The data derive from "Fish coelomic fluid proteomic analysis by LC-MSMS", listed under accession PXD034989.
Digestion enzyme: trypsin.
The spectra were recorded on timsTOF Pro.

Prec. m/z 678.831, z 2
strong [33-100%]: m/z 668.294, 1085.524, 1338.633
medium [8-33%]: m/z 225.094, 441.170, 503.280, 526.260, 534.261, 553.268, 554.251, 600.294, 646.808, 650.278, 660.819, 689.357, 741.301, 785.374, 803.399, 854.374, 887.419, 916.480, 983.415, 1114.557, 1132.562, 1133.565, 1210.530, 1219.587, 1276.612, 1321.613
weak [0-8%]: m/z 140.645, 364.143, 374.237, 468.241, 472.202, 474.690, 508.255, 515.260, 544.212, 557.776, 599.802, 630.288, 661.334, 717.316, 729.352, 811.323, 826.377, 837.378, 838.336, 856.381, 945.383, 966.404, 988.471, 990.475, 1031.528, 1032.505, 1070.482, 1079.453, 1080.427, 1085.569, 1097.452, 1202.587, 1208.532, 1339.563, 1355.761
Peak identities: 374.24: y3 +NLK; 503.28: y4 +E; 689.36: y5 +W; 803.40: y6 +N; 916.48: y7 +L; 1132.56: y9 +TD; 1219.59: y10 +S; 225.09: b2 +HS; 441.17: b4 +TD; 554.25: b5 +L; 668.29: b6 +N; 854.37: b7 +W; 983.42: b8 +E; 1097.45: b9 +N; 1210.53: b10 +L; 1114.56: y9-H2O; 557.78: y9-H2O^2+; 650.28: b6-H2O; 1079.45: b9-H2O; 1080.43: b9-NH3; 526.26: a5; 826.38: a7; 544.21: int(NWEN)
Match: HSTDLNWENLK, almost certain
Mods: none | Molecular formula: C59H89N17O20 | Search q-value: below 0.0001 | Observed mass: 1355.647 Da